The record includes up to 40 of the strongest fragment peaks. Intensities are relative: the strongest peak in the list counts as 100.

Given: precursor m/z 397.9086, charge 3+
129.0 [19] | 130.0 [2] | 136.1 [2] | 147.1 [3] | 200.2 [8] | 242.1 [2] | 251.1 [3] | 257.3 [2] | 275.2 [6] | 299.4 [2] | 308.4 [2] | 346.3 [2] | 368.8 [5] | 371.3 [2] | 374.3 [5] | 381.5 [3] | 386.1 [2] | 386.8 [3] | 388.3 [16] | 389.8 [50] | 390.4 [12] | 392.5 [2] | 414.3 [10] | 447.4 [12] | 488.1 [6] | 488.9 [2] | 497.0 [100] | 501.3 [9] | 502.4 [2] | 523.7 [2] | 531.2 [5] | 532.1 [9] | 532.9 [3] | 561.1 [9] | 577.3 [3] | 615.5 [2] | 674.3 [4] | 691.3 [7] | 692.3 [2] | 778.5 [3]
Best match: AKVDYNLLKK
Reliability: 99%
Next best: n/a
Modified residues: none
Calculated monoisotopic mass: 1190.7023 Da
Neutral mass: 1190.704 Da
Stretches of unproven order: none
Matched peaks: y1 147.1, y2 275.2, y3 388.3, y4 501.3, y5 615.5, y5^2 308.4, y6 778.5, y6^2 389.8, y7^2 447.4, y8^2 497.0, y9^2 561.1, b2 200.2, b4 414.3, b5 577.3, b6 691.3, b6^2 346.3, y1-H2O 129.0, Y immonium 136.1, y4 iso1 502.4, b6 iso1 692.3

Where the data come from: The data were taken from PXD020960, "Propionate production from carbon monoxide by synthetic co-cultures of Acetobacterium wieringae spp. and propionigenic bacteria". Species in the dataset: Acetobacterium wieringae and Anaerotignum neopropionicum DSM 3847. Sample details: strain: Acetobacterium wieringae strain JM + Anaerotignum neopropionicum DSM 3847; material: cell pellet; treatment: carbon monoxide with 20 mM acetate; medium: basal medium with 1 mM formate, 0.1 g/L yeast extract, 20 mM acetate, CO/N2/CO2 (50:30:20) headspace; time: day 4; extract: SDS lysate, in-gel trypsin digest; fraction: gel slice 1. Enzyme: trypsin. The instrument in this experiment was LTQ Orbitrap; ions were fragmented by CID. Fragment m/z values are accurate only to about 0.5.